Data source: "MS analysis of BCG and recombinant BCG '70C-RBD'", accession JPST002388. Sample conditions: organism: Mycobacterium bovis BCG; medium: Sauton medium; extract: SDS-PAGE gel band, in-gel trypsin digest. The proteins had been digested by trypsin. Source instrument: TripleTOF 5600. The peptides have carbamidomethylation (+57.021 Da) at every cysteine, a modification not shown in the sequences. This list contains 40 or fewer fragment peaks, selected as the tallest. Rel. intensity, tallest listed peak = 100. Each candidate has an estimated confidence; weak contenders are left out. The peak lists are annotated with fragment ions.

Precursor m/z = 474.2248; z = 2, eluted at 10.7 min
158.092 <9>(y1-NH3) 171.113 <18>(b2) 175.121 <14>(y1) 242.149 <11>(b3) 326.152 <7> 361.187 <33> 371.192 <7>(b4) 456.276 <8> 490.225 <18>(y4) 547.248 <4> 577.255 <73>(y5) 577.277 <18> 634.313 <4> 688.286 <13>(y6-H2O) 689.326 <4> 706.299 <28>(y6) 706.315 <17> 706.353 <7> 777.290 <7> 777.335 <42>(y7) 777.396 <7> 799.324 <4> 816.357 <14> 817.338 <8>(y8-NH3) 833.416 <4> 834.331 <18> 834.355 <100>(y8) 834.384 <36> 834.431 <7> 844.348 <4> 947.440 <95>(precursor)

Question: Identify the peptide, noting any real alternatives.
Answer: LGAESEGER
Certainty: 0.99